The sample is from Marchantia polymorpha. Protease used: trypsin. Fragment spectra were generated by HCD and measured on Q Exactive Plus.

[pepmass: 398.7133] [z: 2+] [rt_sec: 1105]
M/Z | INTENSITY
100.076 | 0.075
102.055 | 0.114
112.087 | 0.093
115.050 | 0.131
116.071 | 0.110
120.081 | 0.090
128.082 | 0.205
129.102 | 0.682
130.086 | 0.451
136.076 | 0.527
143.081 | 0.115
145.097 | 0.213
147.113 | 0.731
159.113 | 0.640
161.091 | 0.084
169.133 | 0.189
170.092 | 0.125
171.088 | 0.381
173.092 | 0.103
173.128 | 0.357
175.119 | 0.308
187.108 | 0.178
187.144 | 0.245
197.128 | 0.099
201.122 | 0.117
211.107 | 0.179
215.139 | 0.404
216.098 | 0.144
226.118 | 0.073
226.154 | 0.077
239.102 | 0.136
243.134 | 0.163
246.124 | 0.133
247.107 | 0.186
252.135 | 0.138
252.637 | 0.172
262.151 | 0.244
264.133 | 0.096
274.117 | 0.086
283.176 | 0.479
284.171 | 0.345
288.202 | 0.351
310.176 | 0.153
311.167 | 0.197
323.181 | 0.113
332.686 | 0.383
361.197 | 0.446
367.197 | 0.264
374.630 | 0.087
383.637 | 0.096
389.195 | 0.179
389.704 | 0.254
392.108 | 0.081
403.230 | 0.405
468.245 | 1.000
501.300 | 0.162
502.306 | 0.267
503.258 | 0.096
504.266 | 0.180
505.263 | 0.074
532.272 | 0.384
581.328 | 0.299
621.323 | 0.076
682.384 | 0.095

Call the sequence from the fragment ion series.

The precursor ion at m/z 398.7133 carries charge 2+, so its neutral mass is 795.412 Da.

Reading the y ions from the C-terminus, with water plus a proton (19.018) as the start:
y1 147.113: +128.095 = K
y2 310.176: +163.063 = Y
y3 367.197: +57.021 = G
y4 468.245: +101.048 = T
y5 581.328: +113.083 = L/I
Last y ion to MH+: 215.09 = a gap, perhaps N + T, or Q + S

The b series goes from the N-terminus, and its starting value is a proton (1.007):
b(n) 115.050: +114.043 = a mass that would fit N, or G + G
b(n) 216.098: +101.048 = T

The steps fix (114.043 Da)TLTGYK, where a mass stands for residues that they leave open. L = Leu or Ile.

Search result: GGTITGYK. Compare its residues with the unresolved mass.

114.043 Da is GG, whose residues add up to 114.043.
Calculated mass 795.413 Da; observed 795.412 Da.

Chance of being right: 99%
Interpreted peaks: 115.050 b2+; 129.102 y1-H2O+; 130.086 y1-NH3+; 136.076 Y immonium; 147.113 y1+; 216.098 b3+; 310.176 y2+; 332.686 y6-H2O++; 361.197 y7-H2O++; 367.197 y3+; 389.704 precursor-H2O++; 468.245 y4+; 581.328 y5+